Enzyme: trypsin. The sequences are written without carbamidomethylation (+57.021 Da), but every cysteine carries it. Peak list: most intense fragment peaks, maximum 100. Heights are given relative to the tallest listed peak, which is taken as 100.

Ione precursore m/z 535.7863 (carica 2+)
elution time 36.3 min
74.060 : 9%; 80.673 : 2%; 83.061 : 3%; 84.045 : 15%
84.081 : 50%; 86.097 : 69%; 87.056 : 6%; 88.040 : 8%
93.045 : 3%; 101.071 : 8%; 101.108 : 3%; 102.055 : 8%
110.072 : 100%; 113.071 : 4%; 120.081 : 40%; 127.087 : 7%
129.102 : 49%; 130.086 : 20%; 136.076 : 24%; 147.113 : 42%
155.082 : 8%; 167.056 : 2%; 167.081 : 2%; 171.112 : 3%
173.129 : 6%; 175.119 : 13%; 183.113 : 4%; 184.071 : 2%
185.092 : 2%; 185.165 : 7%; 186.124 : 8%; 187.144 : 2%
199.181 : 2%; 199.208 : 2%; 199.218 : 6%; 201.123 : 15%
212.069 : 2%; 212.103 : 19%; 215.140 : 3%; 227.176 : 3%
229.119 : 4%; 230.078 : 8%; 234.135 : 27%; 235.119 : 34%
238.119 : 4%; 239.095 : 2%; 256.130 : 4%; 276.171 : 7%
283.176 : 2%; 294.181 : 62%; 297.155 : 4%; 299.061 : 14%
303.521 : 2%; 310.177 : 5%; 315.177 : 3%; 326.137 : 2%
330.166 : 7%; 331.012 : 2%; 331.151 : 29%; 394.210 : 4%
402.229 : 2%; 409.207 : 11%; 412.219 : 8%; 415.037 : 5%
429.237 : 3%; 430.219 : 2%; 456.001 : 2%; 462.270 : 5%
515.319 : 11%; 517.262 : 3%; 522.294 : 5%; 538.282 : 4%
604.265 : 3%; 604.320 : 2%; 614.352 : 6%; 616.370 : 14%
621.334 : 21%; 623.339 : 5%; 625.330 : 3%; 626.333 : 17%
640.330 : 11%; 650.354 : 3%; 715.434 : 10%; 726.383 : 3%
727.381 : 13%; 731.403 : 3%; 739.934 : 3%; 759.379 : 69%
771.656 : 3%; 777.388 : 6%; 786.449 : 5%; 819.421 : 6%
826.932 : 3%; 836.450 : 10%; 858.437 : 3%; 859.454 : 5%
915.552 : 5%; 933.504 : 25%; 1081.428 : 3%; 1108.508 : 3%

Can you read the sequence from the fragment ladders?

The precursor sits at m/z 535.7863 with charge 2+, so the neutral mass is 1069.558 Da.

Starting from water plus a proton (19.018), the y series reads from the C-terminus:
y1 147.113: +128.095 = K
y2 294.181: +147.068 = F
y3 409.207: +115.026 = D
y4 522.294: +113.087 = L/I
y5 623.339: +101.045 = T
y7 836.450: +213.111 = a gap, perhaps G + R, or N + V
y8 933.504: +97.054 = P
Gap between the last y ion and the whole peptide (MH+): 137.06 = H

The b-ion series, read from the N-terminus, with a start of 1.007 (one proton):
b2 235.119: +234.112 = a gap, perhaps A + Y, or F + S, or H + P
b? 777.388: +542.269 = residues left unassigned
Difference between MH+ less water and the last b ion: 275.17 = a gap, perhaps F + K

Sequence with mass gaps: HP[gap 213.111]TLDFK. Any L could be I.

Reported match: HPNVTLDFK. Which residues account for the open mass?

213.111 Da is NV, whose residues add up to 213.111.
Whole peptide: calculated 1069.556 Da, measured 1069.558.

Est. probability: 0.99
Matched peaks: imm T = 74.060; imm K-NH3 = 84.081; imm L/I = 86.097; imm N = 87.056; imm D = 88.040; imm K = 101.108; imm H = 110.072; imm F = 120.081; y1-H2O = 129.102; y1-NH3 = 130.086; y1 = 147.113; internal-VT-CO = 173.129; internal-VT-H2O = 183.113; internal-TL-CO = 187.144; internal-VT = 201.123; internal-PN = 212.103; internal-TL = 215.140; internal-LD = 229.119; b2 = 235.119; y2-H2O = 276.171; y2 = 294.181; internal-TLD = 330.166; b3-H2O = 331.151; y3 = 409.207; internal-PNVT = 412.219; internal-VTLD = 429.237; b4-H2O = 430.219; y4 = 522.294; y5 = 623.339; internal-PNVTLD = 640.330; b7-H2O = 759.379; b7 = 777.388; y7-NH3 = 819.421; y7 = 836.450; y8 = 933.504